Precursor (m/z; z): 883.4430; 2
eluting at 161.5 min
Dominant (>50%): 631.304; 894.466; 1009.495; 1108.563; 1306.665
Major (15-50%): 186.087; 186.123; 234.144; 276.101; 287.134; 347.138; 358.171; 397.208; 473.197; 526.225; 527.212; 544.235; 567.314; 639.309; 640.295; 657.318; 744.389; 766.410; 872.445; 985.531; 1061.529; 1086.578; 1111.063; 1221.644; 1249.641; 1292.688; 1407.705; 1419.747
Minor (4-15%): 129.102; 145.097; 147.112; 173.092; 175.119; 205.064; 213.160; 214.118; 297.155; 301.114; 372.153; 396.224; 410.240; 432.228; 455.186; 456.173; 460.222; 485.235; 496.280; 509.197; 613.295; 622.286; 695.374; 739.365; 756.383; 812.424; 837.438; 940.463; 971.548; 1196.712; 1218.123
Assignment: GM[+15.9949]AALGYTLQLPTEER [probable]
Mods: oxidation on M2 | Elemental formula: C76H124N20O26S | Share of listed intensity explained: 32% | Bonds covered: 11 of 15 | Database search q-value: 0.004 | Neutral mass: 1764.871 Da
Fragment matches: 175.119 is y1+, 205.064 is b2+, 276.101 is b3+, 287.134 is y2-NH3+, 347.138 is b4+, 396.224 is b5-CH4SO+, 432.228 is a5+, 460.222 is b5+, 613.295 is y5-H2O+, 631.304 is y5+, 744.389 is y6+, 872.445 is y7+, 985.531 is y8+, 1086.578 is y9+, 1249.641 is y10+, 1306.665 is y11+, 1419.747 is y12+

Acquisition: Digested with trypsin. Instrument: Q Exactive (fragmentation by HCD).